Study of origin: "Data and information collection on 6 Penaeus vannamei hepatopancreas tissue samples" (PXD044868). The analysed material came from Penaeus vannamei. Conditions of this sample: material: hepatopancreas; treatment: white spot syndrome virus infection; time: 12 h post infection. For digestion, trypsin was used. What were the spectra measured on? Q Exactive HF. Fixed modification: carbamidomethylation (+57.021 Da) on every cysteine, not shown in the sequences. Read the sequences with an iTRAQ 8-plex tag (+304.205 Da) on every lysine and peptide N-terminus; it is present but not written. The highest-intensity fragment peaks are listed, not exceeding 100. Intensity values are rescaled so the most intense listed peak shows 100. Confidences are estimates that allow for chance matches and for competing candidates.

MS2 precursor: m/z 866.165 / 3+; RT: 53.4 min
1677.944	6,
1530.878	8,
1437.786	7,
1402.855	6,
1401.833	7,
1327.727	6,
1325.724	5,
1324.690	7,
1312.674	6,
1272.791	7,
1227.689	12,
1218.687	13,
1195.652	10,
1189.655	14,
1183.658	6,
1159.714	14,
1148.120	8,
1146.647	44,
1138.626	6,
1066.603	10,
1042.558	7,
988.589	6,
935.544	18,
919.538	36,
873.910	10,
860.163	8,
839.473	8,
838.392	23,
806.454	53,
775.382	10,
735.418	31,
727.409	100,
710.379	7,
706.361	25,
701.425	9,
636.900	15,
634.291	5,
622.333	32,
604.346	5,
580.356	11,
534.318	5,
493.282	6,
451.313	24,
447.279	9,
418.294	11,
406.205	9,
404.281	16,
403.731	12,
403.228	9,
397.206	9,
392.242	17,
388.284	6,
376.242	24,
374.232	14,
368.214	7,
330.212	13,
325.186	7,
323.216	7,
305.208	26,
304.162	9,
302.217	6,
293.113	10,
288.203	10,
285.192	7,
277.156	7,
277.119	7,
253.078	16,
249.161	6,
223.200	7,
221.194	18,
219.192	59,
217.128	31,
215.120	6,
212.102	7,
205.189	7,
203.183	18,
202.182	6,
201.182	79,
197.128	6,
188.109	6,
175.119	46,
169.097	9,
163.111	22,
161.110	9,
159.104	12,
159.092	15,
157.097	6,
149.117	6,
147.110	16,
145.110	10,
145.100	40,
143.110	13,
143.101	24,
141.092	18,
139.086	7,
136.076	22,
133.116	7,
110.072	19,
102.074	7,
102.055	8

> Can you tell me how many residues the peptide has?
The peptide has 17 residues.

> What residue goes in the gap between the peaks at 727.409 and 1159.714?
Difference 432.305, in line with lysine (K) with an iTRAQ 8-plex tag (residue mass 432.300).

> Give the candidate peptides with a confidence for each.
STELALFEEIKPNLVER
Confidence in the match: 0.99

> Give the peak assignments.
102.055: E immonium | 175.119: y1 | 304.162: y2 | 325.186: internal-PNL | 392.242: b1 | 403.228: y3 | 580.356: y7(2+) | 622.333: b3 | 636.900: y8(2+) | 701.425: y9(2+) | 710.379: y6-NH3 | 727.409: y6 | 735.418: b4 | 806.454: b5 | 839.473: y11(2+) | 860.163: parent-H2O(3+) | 919.538: b6 | 935.544: b11(2+) | 1066.603: b7 | 1159.714: y7 | 1195.652: b8 | 1272.791: y8 | 1324.690: b9 | 1401.833: y9 | 1437.786: b10 | 1530.878: y10 | 1677.944: y11

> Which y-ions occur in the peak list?
y1, y2, y3, y6, y7, y8, y9, y10 and y11.